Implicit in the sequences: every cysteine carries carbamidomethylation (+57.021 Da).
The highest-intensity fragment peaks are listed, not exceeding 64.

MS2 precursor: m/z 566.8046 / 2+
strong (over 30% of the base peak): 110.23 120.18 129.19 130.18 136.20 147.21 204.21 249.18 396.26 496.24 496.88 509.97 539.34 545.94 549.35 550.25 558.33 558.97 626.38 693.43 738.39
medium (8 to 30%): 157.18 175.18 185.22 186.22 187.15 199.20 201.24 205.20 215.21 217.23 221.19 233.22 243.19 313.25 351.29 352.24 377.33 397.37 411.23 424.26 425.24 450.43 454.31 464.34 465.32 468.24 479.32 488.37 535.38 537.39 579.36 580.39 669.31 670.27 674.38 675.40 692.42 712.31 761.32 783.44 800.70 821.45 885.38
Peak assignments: y1 +K at 147.21, y2 +G at 204.21, y3 +F at 351.29, y4 +L at 464.34, y5 +D at 579.36, y6 +L at 692.42, y9++ +GNK at 496.24, b2 +[Delta:H(2)C(2)]-DG at 199.20, b3 +N at 313.25, b6 +KLD at 669.31, y1-H2O at 129.19, y2-H2O at 186.22, y2-NH3 at 187.15, b4-NH3 at 424.26, b5-NH3 at 537.39, F immonium at 120.18
Hits:
- [Delta:H(2)C(2)]-DGNKLDLFGK, probability 85%
Modifications: an acetaldehyde adduct on the N-terminus
Precursor mass error: +2.0 ppm
Matched intensity: 28%
Bonds covered: 9 of 9
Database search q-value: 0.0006
Precursor neutral mass: 1131.595 Da
Stretches of unproven order: none

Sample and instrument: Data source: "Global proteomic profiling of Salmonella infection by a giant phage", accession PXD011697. The sample originates from Salmonella phage SPN3US. Recorded for this sample: material: cells; medium: M9CA medium with glucose. The digesting enzyme was trypsin. Source instrument: Orbitrap Fusion Lumos. Fragment tolerance: 0.5 m/z.